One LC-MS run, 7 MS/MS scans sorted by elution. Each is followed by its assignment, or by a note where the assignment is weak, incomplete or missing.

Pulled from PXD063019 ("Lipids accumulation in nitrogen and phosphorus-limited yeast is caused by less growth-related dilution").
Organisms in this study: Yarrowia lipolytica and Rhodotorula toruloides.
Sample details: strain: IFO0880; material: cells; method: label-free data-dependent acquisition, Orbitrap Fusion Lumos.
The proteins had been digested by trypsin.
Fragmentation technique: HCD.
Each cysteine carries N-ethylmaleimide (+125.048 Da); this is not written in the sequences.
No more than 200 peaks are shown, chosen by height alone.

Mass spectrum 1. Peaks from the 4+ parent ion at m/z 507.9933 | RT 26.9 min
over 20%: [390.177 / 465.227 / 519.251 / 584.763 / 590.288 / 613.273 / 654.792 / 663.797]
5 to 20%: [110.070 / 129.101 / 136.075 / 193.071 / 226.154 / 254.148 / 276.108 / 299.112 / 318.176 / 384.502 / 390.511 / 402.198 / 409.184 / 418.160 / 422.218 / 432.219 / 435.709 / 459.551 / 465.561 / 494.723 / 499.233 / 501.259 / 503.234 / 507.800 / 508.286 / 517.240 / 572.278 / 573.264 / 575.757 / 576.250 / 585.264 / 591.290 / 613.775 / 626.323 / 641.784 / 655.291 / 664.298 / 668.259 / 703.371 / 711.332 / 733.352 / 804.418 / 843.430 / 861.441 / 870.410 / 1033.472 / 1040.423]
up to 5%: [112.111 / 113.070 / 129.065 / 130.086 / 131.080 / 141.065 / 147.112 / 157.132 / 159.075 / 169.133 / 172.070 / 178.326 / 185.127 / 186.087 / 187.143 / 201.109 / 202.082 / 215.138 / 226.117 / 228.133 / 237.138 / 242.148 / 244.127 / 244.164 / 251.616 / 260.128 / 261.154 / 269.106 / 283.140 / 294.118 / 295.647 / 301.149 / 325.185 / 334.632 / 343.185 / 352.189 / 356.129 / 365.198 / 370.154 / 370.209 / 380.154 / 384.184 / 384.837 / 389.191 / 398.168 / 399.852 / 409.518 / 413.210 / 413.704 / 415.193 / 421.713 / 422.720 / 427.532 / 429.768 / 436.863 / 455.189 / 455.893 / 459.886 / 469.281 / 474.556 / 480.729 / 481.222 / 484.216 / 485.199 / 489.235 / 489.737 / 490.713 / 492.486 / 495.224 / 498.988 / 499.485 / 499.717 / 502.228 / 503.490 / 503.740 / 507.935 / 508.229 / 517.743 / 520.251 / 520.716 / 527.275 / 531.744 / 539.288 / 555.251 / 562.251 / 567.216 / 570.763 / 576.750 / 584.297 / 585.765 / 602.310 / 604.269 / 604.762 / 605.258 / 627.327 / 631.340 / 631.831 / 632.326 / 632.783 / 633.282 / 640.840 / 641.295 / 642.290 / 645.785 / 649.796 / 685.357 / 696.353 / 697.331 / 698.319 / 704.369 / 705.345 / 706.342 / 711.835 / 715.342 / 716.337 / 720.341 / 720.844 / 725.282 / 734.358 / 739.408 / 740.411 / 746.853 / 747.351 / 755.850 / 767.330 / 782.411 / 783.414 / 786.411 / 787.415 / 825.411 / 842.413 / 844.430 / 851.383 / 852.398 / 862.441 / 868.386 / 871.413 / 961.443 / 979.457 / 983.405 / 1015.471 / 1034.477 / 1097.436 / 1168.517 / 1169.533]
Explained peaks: y1 = 147.112; y2 = 261.154; y2(2+) = 131.080; y3 = 318.176; y4 = 432.219; y5 = 519.251; y5(2+) = 260.128; y6 = 590.288; y6(2+) = 295.647; y7 = 703.371; y7(2+) = 352.189; y8 = 804.418; y9 = 861.441; b3 = 301.149; b4 = 402.198; b6 = 584.297; b7 = 715.342; b10 = 1168.517; b10(2+) = 584.763; b10(3+) = 390.177; b11(2+) = 613.273; b11(3+) = 409.184; b12(2+) = 663.797; b13(2+) = 720.341; b14(2+) = 755.850; y1-H2O = 129.101; y1-NH3 = 130.086; y2-NH3 = 244.127; y4-NH3 = 415.193; y5-NH3 = 502.228; y5-NH3(2+) = 251.616; y6-H2O = 572.278; y6-NH3 = 573.264; y7-H2O = 685.357; y7-H2O(2+) = 343.185; y8-H2O = 786.411; y9-H2O = 843.430; y9-H2O(2+) = 422.218; b3-H2O = 283.140; b4-H2O = 384.184; b7-H2O = 697.331; b7-NH3 = 698.319; b10-H2O(2+) = 575.757; b10-NH3(2+) = 576.250; b11-H2O(2+) = 604.269; b11-NH3(2+) = 604.762; b12-H2O(2+) = 654.792; b13-H2O(2+) = 711.332; b14-H2O(2+) = 746.853; prec-H2O(4+) = 503.490; int. GT-H2O = 141.065; int. LA-CO = 157.132; int. GT = 159.075; int. NG = 172.070; int. LA = 185.127; int. TL-CO = 187.143; int. SN = 202.082; int. TL = 215.138; immonium H = 110.070; immonium Y = 136.075; b10(3+) 13C = 390.511; b11(3+) 13C = 409.518; y9-H2O(2+) 13C = 422.720; prec-H2O(4+) 13C = 503.740; y5 13C = 520.251; b10-NH3(2+) 13C = 576.750; b10(2+) 13C = 585.264; b10(2+) 13C2 = 585.765; y6 13C = 591.290; b11-NH3(2+) 13C = 605.258; b11(2+) 13C = 613.775; b12-H2O(2+) 13C = 655.291; b12(2+) 13C = 664.298; y7 13C = 704.369; b13-H2O(2+) 13C = 711.835; b13(2+) 13C = 720.844; b14-H2O(2+) 13C = 747.351; y8-H2O 13C = 787.415; y9-H2O 13C = 844.430; y9 13C = 862.441
Match: KGDTVT[-18.0106]MH[+15.9949]YHGTLASNGNK
Estimated probability: 0.35
Not ruled out: KGDTVT[-18.0106]M[+15.9949]HYHGTLASNGNK - 0.25; KGDTVT[-18.0106]MHYH[+15.9949]GTLASNGNK - 0.20
Too few site-determining ions to place the modification firmly.
Measured neutral mass: 2027.944 Da

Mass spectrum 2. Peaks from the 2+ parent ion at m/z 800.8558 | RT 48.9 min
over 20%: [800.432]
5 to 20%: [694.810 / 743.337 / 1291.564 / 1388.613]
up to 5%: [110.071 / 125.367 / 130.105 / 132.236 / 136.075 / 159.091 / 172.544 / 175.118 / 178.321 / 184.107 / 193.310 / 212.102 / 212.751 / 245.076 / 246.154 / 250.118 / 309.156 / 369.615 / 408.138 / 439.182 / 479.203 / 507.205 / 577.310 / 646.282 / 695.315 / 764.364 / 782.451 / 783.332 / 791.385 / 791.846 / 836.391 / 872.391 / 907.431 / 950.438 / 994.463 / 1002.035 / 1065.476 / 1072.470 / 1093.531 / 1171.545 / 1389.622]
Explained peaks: y1 = 175.118; y2 = 246.154; y6 = 764.364; y7 = 950.438; y8 = 1065.476; y10 = 1291.564; y10(2+) = 646.282; y11 = 1388.613; y11(2+) = 694.810; y12(2+) = 743.337; b2 = 212.102; b3 = 309.156; a2 = 184.107; prec-NH3(2+) = 791.846; int. ED = 245.076; int. PPED = 439.182; immonium Y = 136.075; immonium W = 159.091; y11(2+) 13C = 695.315; y11 13C = 1389.622
Match: NPPPEDWPYEEAR as its M+1 isotope
Estimated probability: 0.99
Not ruled out: none close
Chemical formula: C72H98N18O24
Theoretical neutral mass: 1598.7001 Da
Bonds covered: 8 of 12
Measured neutral mass: 1599.697 Da (M+1 peak)

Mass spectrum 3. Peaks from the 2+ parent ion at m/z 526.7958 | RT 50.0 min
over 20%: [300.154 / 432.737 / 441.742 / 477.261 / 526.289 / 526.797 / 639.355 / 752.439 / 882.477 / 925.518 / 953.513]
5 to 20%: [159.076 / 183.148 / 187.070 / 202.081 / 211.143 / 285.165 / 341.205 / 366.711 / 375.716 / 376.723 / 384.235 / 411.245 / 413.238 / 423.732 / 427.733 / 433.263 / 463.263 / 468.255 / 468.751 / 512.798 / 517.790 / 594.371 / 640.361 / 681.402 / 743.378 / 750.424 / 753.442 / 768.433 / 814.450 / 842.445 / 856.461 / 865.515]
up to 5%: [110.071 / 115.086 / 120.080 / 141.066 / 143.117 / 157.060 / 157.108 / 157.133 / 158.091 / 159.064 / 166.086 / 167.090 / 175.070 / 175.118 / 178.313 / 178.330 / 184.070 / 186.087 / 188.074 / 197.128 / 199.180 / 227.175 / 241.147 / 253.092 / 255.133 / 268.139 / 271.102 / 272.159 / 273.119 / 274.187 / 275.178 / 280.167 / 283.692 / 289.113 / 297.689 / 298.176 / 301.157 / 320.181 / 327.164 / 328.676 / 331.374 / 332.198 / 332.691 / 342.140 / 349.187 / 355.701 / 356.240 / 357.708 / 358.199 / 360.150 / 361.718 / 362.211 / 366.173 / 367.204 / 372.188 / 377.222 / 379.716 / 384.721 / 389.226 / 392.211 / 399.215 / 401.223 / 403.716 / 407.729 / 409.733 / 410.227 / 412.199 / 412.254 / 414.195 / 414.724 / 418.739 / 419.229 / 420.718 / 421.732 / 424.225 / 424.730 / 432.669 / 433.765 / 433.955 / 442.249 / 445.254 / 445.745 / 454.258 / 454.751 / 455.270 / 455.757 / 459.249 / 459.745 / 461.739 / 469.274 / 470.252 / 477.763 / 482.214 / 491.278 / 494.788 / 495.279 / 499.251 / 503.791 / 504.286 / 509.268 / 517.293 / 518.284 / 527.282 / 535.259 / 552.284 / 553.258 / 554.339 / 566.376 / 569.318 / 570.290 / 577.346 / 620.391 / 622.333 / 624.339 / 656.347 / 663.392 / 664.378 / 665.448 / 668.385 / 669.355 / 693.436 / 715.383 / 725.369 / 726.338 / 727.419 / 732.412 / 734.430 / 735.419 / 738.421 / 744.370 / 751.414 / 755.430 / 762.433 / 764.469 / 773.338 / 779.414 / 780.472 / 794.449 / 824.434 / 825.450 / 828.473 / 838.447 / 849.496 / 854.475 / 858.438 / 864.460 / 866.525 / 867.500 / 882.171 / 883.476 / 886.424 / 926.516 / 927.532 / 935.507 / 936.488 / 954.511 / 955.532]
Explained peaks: y1 = 175.118; y2 = 274.187; y3 = 411.245; y5 = 639.355; y5(2+) = 320.181; y6 = 752.439; y6(2+) = 376.723; y7 = 865.515; y7(2+) = 433.263; b2 = 187.070; b3 = 300.154; b4 = 413.238; y1-H2O = 157.108; y1-NH3 = 158.091; y5-NH3 = 622.333; y6-H2O = 734.430; y6-NH3 = 735.419; a2 = 159.076; a3 = 272.159; prec-H2O(2+) = 517.293; immonium H = 110.071; b2 13C = 188.074; b3 13C = 301.157; y6(2+) 13C = 377.222; y7(2+) 13C = 433.765; prec-H2O(2+) 13C = 517.790; y5 13C = 640.361; y6 13C = 753.442; y7 13C = 866.525
Match: DALLLDHVR as its M+1 isotope
Estimated probability: 0.90
Not ruled out: none close
Chemical formula: C46H78N14O14
Theoretical neutral mass: 1050.5822 Da
Bonds covered: 6 of 8
Measured neutral mass: 1051.577 Da (M+1 peak)

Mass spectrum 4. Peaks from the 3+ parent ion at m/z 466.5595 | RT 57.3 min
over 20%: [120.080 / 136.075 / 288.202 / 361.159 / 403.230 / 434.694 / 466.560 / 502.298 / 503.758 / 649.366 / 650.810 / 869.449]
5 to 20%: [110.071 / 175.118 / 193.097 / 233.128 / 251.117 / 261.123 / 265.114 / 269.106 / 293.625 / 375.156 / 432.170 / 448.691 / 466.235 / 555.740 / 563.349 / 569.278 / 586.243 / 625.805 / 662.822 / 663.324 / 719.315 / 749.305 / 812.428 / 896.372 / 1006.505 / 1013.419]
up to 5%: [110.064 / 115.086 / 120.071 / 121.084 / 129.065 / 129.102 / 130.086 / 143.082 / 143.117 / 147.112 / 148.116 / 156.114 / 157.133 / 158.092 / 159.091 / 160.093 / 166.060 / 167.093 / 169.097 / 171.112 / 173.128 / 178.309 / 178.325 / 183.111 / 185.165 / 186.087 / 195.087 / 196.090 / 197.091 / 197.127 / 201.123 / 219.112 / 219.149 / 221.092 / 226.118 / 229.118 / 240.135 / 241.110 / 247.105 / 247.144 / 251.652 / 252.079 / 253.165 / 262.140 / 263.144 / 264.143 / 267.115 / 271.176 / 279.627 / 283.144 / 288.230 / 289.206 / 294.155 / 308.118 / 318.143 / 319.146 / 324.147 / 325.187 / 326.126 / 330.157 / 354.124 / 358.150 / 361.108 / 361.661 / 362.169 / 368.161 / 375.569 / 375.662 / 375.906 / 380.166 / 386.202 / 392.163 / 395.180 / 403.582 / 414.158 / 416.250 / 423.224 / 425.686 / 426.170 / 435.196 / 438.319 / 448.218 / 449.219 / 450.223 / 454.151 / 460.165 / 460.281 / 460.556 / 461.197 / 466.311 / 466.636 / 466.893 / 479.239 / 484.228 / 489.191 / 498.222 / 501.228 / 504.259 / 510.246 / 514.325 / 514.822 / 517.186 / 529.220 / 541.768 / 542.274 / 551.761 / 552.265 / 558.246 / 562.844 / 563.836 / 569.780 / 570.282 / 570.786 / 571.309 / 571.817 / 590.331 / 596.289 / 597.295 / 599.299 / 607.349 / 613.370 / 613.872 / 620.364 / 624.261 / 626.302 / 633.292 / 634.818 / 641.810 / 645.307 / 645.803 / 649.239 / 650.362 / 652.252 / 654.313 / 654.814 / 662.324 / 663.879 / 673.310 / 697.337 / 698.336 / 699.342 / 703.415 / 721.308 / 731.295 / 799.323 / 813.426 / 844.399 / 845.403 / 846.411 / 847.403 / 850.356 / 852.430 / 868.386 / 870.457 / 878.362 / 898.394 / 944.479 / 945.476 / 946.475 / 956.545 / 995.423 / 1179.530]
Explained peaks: y1 = 175.118; y2 = 288.202; y3 = 403.230; y4 = 502.298; y4(2+) = 251.652; y5 = 649.366; y5(2+) = 325.187; y6 = 812.428; y7 = 869.449; y8 = 1006.505; y8(2+) = 503.758; y9(2+) = 569.278; y10(2+) = 650.810; b2 = 261.123; b3 = 392.163; b4 = 529.220; b4(2+) = 265.114; b5 = 586.243; b5(2+) = 293.625; b6 = 749.305; b6(2+) = 375.156; b7 = 896.372; b7(2+) = 448.691; b8(2+) = 498.222; b9(2+) = 555.740; y1-NH3 = 158.092; y2-NH3 = 271.176; y3-NH3 = 386.202; y7-NH3 = 852.430; y10-H2O(2+) = 641.810; b6-H2O = 731.295; b7-H2O = 878.362; a2 = 233.128; a4 = 501.228; a5 = 558.246; a6 = 721.308; prec-H2O(3+) = 460.556; prec(3+) = 466.560; int. HG-CO = 167.093; int. GY-CO = 193.097; int. HG = 195.087; int. DL-CO = 201.123; int. FV-CO = 219.149; int. GY = 221.092; int. DL = 229.118; int. MH-CO = 241.110; int. FV = 247.144; int. MH = 269.106; int. MHG = 326.126; int. HGY = 358.150; int. FVD = 362.169; int. GYF = 368.161; int. YMH = 432.170; int. YMHG = 489.191; immonium H = 110.071; immonium F = 120.080; immonium Y = 136.075; immonium F 13C = 121.084; int. HG 13C = 196.090; y2 13C = 289.206; b6(2+) 13C = 375.662; prec(3+) 13C = 466.893; y8(2+) 13C = 504.259; y9(2+) 13C = 569.780; y6 13C = 813.426; y7 13C = 870.457
Match: PYMHGYFVDLR
Estimated probability: 0.99
Not ruled out: none close
Chemical formula: C66H92N16O16S
Theoretical neutral mass: 1396.6598 Da
Bonds covered: 10 of 10
Measured neutral mass: 1396.657 Da

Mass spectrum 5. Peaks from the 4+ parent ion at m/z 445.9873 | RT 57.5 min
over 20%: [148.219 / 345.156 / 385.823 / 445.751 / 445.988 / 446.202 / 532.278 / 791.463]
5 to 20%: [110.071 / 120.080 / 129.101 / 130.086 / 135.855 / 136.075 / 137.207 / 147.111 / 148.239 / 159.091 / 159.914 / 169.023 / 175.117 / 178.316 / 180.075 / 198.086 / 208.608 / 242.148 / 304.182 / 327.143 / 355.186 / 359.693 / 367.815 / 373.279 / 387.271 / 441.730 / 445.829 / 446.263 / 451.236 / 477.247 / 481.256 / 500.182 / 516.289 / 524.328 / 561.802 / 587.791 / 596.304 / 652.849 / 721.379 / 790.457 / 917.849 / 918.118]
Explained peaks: y1 = 175.117; y4 = 516.289; y8(2+) = 532.278; y8(3+) = 355.186; y9(2+) = 596.304; y10(2+) = 652.849; y11(2+) = 721.379; y11(3+) = 481.256; b4 = 477.247; b6(2+) = 359.693; y9-NH3(2+) = 587.791; prec-NH3(4+) = 441.730; prec(4+) = 445.988; int. LQ = 242.148; immonium H = 110.071; immonium F = 120.080; immonium Y = 136.075
Match: PEIHLQPMYRPPFR
Estimated probability: 0.90
Not ruled out: none close
Chemical formula: C83H125N23O19S
Theoretical neutral mass: 1779.9243 Da
Bonds covered: 6 of 13
Measured neutral mass: 1779.920 Da

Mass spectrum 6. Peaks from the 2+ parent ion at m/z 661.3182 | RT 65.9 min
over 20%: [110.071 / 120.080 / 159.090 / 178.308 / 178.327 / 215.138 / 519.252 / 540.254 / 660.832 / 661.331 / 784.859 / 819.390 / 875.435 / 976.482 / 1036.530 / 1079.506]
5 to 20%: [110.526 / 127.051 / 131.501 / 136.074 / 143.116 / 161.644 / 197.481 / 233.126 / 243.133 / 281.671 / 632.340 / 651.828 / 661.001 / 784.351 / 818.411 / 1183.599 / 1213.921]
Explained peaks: y5 = 519.252; y6 = 632.340; y7 = 818.411; y8 = 875.435; y9 = 976.482; immonium W = 159.090
Match: TGWTGWLGTGER as its M+1 isotope
Estimated probability: 0.90
Not ruled out: none close
Chemical formula: C59H85N17O18
Theoretical neutral mass: 1319.6258 Da
Bonds covered: 5 of 11
Measured neutral mass: 1320.622 Da (M+1 peak)

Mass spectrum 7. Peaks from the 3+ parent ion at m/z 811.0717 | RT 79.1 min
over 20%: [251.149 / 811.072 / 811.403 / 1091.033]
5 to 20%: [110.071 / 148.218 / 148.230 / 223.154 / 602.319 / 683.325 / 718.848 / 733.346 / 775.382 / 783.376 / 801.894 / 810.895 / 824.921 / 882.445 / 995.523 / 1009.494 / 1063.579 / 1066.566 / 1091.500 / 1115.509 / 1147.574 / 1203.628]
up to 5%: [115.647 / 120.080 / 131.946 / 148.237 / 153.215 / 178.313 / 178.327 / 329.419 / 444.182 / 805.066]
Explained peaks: y6 = 783.376; y7 = 882.445; y8 = 995.523; y9 = 1066.566; y10 = 1203.628; y10(2+) = 602.319; y18(2+) = 1009.494; y19(2+) = 1091.033; y20(2+) = 1147.574; b2 = 251.149; b10 = 1115.509; b12(2+) = 683.325; b13(2+) = 718.848; b14(2+) = 775.382; b15(2+) = 824.921; a2 = 223.154; prec-H2O(3+) = 805.066; prec(3+) = 811.072; immonium H = 110.071; immonium F = 120.080; prec(3+) 13C = 811.403
Match: HLYSLEAGDEIHALVFSPNRY
Estimated probability: 0.90
Not ruled out: none close
Chemical formula: C111H163N29O33
Theoretical neutral mass: 2430.1968 Da
Bonds covered: 9 of 20
Measured neutral mass: 2430.193 Da